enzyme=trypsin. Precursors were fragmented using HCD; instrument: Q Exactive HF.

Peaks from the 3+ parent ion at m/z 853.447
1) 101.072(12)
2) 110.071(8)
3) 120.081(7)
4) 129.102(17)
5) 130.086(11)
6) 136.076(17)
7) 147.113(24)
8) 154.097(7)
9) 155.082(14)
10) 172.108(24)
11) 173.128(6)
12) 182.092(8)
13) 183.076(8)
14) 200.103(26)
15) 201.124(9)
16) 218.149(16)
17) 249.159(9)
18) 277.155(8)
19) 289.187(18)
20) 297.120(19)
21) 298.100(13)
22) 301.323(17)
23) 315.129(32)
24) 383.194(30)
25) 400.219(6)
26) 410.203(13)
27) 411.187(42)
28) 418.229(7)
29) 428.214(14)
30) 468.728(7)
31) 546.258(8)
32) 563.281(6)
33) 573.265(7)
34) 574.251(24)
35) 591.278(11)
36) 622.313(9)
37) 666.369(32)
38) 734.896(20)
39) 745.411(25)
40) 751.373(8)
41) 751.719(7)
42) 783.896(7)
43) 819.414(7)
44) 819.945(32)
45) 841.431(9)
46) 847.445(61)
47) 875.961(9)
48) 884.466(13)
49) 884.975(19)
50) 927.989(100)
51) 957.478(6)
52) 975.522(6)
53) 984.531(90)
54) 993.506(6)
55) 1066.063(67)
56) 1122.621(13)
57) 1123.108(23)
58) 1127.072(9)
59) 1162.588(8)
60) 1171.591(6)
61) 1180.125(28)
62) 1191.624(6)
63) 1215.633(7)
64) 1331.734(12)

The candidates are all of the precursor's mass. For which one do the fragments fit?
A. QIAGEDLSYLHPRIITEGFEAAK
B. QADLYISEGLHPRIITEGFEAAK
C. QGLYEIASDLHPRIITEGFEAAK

Result: B, QADLYISEGLHPRIITEGFEAAK. Matching the b and y ions to the spectrum gives 10 for A, 19 for B and 13 for C.

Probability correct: 99%
Annotated peaks: y(1) 147.113, y(2) 218.149, y(3) 289.187, y(4) 418.229, y(6) 622.313, y(12) 1331.734, y(12)^2 666.369, y(13)^2 734.896, y(15)^2 819.945, y(16)^2 884.466, y(17)^2 927.989, y(18)^2 984.531, y(19)^2 1066.063, y(21)^2 1180.125, y(22)^2 1215.633, b(2) 200.103, b(3) 315.129, b(4) 428.214, b(5) 591.278, y(1)-18 129.102, y(1)-17 130.086, y(2)-17 201.124, y(4)-18 400.219, y(16)-17^2 875.961, y(18)-18^2 975.522, b(2)-18 182.092, b(2)-17 183.076, b(3)-18 297.120, b(3)-17 298.100, b(4)-18 410.203, b(4)-17 411.187, b(5)-18 573.265, b(5)-17 574.251, b(20)-17^2 1127.072, b(21)-17^2 1162.588, a(1) 101.072, a(2) 172.108, a(5) 563.281, p-18^3 847.445, internal-LY-28 249.159, internal-LY 277.155, immonium H 110.071, immonium F 120.081, immonium Y 136.076, y(16)^2+i 884.975